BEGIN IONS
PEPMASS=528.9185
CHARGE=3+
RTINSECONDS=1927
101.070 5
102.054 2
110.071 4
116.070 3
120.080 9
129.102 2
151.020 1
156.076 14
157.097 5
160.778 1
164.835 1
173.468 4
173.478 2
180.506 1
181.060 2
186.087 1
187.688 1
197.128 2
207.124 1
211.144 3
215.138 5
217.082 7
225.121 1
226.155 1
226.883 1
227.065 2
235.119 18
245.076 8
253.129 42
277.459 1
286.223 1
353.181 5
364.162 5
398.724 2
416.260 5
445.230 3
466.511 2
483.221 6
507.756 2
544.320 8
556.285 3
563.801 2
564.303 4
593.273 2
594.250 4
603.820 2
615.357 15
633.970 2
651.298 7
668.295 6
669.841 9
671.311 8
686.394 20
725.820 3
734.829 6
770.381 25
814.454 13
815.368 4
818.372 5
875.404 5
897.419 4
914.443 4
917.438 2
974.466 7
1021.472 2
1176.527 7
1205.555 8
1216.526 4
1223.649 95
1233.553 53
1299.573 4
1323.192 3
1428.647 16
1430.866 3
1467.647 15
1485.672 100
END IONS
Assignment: VGQDRVDFGQTEPH
Assignment confidence: very high
PTMs: none
Elemental formula: C67H101N21O24
Matched intensity: 46%
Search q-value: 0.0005
Protein's organism: Homo sapiens
Ions assigned: immonium Q 101.070 | immonium E 102.054 | immonium H 110.071 | immonium F 120.080 | a2 129.102 | y1 156.076 | b2 157.097 | internal-GQ 186.087 | y2-H2O 235.119 | y2 253.129 | y3-H2O 364.162 | y4 483.221 | b5 556.285 | y5-H2O 593.273 | y5-NH3 594.250 | y6 668.295 | y13-NH3^2+ 734.829 | b7 770.381 | y7 815.368 | b8 917.438 | b9 974.466 | y12 1428.647 | y13-H2O 1467.647 | y13 1485.672

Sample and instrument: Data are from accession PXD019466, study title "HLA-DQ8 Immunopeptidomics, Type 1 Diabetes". Organism(s): Homo sapiens. Peptides presented by HLA-DQ8 were immunopurified from one EBV-transformed B lymphoblastoid cell line to identify linear, spliced and modified peptides. The design is a single sample split into HPLC fractions, with no comparison between conditions. Cells lysed, HLA-DQ purified with anti-DQ antibody (SPV-L3), peptides eluted with acetic acid, RP-HPLC fractionated, concatenated fractions analysed by nanoLC on Orbitrap Fusion, data-dependent acquisition. Experimental condition: material: B lymphoblastoid cells (EBV-transformed), HLA-DQ8 immunopurified peptides; extract: anti-HLA-DQ immunoaffinity, acid elution. A protease was not used on the sample before the peptides were measured. The instrument used was Orbitrap Fusion.